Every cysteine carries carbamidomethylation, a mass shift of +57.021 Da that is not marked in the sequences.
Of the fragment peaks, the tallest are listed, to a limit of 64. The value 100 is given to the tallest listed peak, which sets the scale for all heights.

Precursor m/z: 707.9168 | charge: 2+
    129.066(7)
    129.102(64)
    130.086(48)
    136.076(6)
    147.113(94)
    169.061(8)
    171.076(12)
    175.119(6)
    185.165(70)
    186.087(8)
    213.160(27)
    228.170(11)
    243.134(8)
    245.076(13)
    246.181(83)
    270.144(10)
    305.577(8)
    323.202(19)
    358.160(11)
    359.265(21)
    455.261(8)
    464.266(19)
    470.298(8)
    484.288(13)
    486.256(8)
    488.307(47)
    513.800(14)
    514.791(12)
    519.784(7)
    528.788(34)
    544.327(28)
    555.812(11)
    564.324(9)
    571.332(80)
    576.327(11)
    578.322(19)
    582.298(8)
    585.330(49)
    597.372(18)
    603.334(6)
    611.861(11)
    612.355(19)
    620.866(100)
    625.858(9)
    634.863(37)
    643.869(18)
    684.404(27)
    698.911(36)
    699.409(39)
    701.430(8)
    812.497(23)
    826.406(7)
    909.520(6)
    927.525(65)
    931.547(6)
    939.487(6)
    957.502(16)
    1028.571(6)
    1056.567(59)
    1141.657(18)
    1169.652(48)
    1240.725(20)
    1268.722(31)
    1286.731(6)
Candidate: VIDRLSKDELVK
How sure: 99%
Also possible: none found
PTMs: none
Chemical formula: C62H111N17O20
Calculated mass: 1413.8191 Da
Error: -0.1 ppm
Share of listed intensity explained: 73%
Backbone bonds with an ion: 10 of 11
Observed mass: 1413.819 Da
Ions assigned: 147.113 (y1+) | 246.181 (y2+) | 185.165 (a2+) | 927.525 (b8+) | 129.102 (y1-H2O+) | 1056.567 (b9+) | 585.330 (b10++) | 1169.652 (b10+) | 130.086 (y1-NH3+) | 488.307 (y4+) | 699.409 (precursor-NH3++) | 634.863 (b11++) | 698.911 (precursor-H2O++) | 528.788 (b9++) | 1268.722 (b11+) | 544.327 (y9++) | 213.160 (b2+) | 684.404 (b6+) | 812.497 (b7+) | 359.265 (y3+) | 1240.725 (a11+) | 464.266 (b8++) | 1141.657 (a10+) | 597.372 (b5+) | 484.288 (b4+) | 245.076 (int. DE) | 228.170 (y2-H2O+) | 358.160 (int. DEL) | 576.327 (b10-H2O++) | 625.858 (b11-H2O++) | 455.261 (b8-H2O++) | 243.134 (int. EL) | 470.298 (y4-H2O+) | 486.256 (int. KDEL) | 519.784 (b9-H2O++) | 909.520 (b8-H2O+) | 603.334 (y5+) | 931.547 (y8+) | 1028.571 (a9+)

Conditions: The sample was prepared from Mus musculus. The sample: treatment: pulsed SILAC heavy lysine diet. The enzyme used for digestion was trypsin. Tandem mass spectra were obtained by HCD.